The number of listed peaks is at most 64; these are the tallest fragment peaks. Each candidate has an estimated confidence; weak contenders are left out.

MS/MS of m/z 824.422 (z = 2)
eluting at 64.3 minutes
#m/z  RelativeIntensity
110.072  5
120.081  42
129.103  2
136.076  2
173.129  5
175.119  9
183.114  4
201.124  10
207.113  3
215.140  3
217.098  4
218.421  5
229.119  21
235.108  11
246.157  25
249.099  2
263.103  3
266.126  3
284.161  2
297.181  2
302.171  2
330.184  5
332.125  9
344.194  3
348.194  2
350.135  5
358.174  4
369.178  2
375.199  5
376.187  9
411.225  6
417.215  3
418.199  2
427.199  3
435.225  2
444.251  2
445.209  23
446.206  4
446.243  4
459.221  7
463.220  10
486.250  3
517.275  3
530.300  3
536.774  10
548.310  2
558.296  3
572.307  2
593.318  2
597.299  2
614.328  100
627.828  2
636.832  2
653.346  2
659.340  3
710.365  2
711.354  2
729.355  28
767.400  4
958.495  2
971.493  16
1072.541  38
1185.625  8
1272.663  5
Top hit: LDFSITK[+114.0429]DPAAEAR (confident)
Theoretical neutral mass: 1646.8264 Da
Share of listed intensity explained: 86%
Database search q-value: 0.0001
Protein's organism: Homo sapiens
Order taken from the database: L1-D2
Peak assignments: {"y6": 614.328, "F immonium": 120.081, "y9": 1072.541, "y7": 729.355, "y2": 246.157, "b4-H2O": 445.209, "b2": 229.119, "y8": 971.493, "int(FS)": 235.108, "b4": 463.220, "y9++": 536.774, "a2": 201.124, "int(DFS-H2O)": 332.125, "b3": 376.187, "y1": 175.119, "y10": 1185.625, "int(TK[+114.0429]D)": 459.221, "y3": 375.199, "y11": 1272.663, "int(DFS)": 350.135, "int(FS-H2O)": 217.098, "b3-H2O": 358.174, "y8++": 486.250, "int(DF)": 263.103, "int(FS-CO)": 207.113, "b5-H2O": 558.296, "int(IT)": 215.140, "int(TK[+114.0429])": 344.194, "y5": 517.275, "b6-H2O": 659.340, "y6-NH3": 597.299, "int(SIT)": 302.171, "y10++": 593.318, "a4": 435.225, "y12++": 710.365, "a3": 348.194, "y11++": 636.832, "int(SIT-H2O)": 284.161, "int(ITK[+114.0429]D)": 572.307, "y11-H2O++": 627.828, "int(PAAE)": 369.178}

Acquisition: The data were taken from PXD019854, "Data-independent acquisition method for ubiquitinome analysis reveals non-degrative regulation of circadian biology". Sample species: Homo sapiens. Lysis in SDC buffer, reduction/alkylation, trypsin/LysC digestion; basic reversed-phase fractionation into 96 fractions concatenated into pools; K-ε-GG antibody diGly enrichment; nanoLC (50 cm C18) on Q Exactive HF-X, DDA Top12 HCD for library. The enzyme used for digestion was trypsin. Tandem mass spectra were obtained by HCD.